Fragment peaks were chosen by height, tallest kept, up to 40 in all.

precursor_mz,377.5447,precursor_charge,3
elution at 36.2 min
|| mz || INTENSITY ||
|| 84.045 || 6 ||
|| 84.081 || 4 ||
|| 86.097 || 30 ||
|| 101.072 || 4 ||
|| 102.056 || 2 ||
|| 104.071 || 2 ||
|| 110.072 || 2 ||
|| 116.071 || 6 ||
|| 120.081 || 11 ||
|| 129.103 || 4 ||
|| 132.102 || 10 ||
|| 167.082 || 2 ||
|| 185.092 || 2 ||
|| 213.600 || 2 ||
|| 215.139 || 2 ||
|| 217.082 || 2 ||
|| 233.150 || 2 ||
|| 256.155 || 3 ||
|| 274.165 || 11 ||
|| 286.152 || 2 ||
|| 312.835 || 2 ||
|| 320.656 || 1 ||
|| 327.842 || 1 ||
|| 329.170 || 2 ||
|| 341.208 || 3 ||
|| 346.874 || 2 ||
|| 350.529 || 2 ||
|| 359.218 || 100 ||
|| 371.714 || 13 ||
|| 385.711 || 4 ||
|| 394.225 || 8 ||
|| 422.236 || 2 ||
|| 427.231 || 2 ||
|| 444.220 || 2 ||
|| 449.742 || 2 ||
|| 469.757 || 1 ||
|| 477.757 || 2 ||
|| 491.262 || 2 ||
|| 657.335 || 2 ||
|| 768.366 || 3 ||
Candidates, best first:
  REKENIQTL (confident)
Modified residues: none
Elemental formula: C47H83N15O17
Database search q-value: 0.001
Protein match: Ankycorbin (RAI14, Q9P0K7)
Protein positions: 833-841
Species: Homo sapiens
Precursor neutral mass: 1129.612 Da
Order not shown by the fragments: R1-E2, K3-N5
Annotated peaks:
imm(E-H2O)	84.045
imm(K-NH3)	84.081
imm(L/I)	86.097
imm(Q)	101.072
imm(E)	102.056
y1	132.102
y2-H2O	215.139
y2	233.150
b2	286.152
b5-NH3²⁺	320.656
b5²⁺	329.170
b6²⁺	385.711
b7²⁺	449.742
b8-H2O²⁺	491.262
b5	657.335

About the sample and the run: Origin (species): Homo sapiens. No protease was used to prepare these peptides. For these measurements the instrument was Q Exactive HF and fragmentation was done by HCD.